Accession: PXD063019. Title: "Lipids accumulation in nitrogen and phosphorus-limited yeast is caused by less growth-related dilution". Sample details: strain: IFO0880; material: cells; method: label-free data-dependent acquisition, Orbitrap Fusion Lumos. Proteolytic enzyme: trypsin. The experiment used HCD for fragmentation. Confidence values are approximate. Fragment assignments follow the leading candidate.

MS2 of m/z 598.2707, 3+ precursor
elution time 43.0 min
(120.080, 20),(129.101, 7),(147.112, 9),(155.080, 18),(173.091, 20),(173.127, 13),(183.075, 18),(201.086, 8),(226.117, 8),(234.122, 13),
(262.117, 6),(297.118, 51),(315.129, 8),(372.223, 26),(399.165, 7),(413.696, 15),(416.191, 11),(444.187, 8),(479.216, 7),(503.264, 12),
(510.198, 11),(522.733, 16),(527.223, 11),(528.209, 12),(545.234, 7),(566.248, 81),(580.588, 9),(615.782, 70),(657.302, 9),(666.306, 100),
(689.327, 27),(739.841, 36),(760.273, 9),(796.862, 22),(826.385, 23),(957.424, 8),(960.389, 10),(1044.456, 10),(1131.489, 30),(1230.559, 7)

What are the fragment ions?
ion	m/z
y1	147.112
y3	372.223
y4	503.264
y6	689.327
y7	826.385
y7(2+)	413.696
y8	957.424
y8(2+)	479.216
y9	1044.456
y9(2+)	522.733
y10	1131.489
y10(2+)	566.248
y11	1230.559
y11(2+)	615.782
y12(2+)	666.306
y13(2+)	739.841
y14(2+)	796.862
b2	201.086
b3	315.129
y1-H2O	129.101
y12-H2O(2+)	657.302
b2-H2O	183.075
b3-H2O	297.118
b4-H2O	444.187
b5-H2O	545.234
a2	173.091
int. PQ	226.117
int. NF-CO	234.122
int. NF	262.117
immonium F	120.080

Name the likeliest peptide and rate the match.
EANFTVSSMHGEMPQK [secure]

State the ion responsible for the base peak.
Peak at m/z 666.306, assigned y12(2+): the last 12 residues (TVSSMHGEMPQK), charge 2+.

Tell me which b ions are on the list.
b2 and b3.